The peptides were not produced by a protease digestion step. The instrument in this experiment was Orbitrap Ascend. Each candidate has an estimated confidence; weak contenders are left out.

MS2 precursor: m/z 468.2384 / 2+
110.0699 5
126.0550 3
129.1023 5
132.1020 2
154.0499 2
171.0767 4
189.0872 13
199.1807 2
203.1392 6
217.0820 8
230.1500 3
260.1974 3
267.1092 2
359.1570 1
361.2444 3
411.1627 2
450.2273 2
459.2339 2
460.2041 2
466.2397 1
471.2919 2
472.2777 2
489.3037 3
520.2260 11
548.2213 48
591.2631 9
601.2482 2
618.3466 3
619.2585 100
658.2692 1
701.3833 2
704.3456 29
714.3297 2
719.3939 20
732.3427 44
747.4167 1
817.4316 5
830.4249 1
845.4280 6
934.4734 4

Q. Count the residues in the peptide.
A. Residue count: 8.

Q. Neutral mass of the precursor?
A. Take the m/z, subtract 1.00728, multiply what remains by 2, and you get 934.462 Da.

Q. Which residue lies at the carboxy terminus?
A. Leucine or isoleucine [L/I].

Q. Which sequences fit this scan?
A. SETEQTKL
How sure: 0.99

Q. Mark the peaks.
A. 132.1020 -> y1, 189.0872 -> a2, 217.0820 -> b2, 260.1974 -> y2, 361.2444 -> y3, 459.2339 -> p-H2O++, 471.2919 -> y4-H2O, 472.2777 -> y4-NH3, 489.3037 -> y4, 618.3466 -> y5, 658.2692 -> b6-H2O, 701.3833 -> y6-H2O, 719.3939 -> y6, 830.4249 -> y7-H2O

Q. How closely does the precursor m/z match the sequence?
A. theoretical_mz=468.2376; error=+1.6 ppm.